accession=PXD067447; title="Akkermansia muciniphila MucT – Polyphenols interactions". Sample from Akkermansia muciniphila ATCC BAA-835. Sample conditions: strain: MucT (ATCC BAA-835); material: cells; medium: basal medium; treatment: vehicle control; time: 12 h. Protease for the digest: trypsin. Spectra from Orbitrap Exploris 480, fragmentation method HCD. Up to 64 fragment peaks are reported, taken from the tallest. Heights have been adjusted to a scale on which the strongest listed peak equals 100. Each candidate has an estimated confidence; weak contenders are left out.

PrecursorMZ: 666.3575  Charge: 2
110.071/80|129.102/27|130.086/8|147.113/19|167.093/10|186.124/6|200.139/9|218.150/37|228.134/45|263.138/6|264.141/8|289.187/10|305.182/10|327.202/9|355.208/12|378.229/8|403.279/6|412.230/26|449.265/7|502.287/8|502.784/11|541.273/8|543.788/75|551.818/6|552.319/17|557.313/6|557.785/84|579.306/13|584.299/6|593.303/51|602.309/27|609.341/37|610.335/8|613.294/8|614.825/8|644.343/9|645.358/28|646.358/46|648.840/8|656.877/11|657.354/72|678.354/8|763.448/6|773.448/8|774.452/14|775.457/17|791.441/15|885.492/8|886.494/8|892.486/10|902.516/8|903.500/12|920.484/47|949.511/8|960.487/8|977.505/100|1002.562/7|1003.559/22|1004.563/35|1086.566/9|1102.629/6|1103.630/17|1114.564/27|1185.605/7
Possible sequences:
1. RVTGYTLEGHAK: 0.99
Mods: none
Elemental formula: C58H94N18O18
Calculated mass: 1330.6993 Da
Cleavages seen: 6 of 11
Observed mass: 1330.700 Da
Order not shown by the fragments: R1-T6
Labelled peaks:
110.071	Imm-H
129.102	y1-18
130.086	y1-17
147.113	y1
200.139	y2-18
218.150	y2
355.208	y3
412.230	y4
541.273	y5
557.785	b10^2+
579.306	y11-18^2+
584.299	b11-18^2+
593.303	b11^2+
657.354	precursor-18^2+
678.354	b6
763.448	a7
791.441	b7
892.486	a8
920.484	b8
949.511	a9
960.487	b9-17
977.505	b9
1086.566	a10
1114.564	b10
1185.605	b11
Looks chimeric with: INVTQKPSGVSAK, 2+, precursor 664.88. Ions: b2 228.134, y3 305.182, b3 327.202, y7 645.358, y8 773.448, y10 1002.562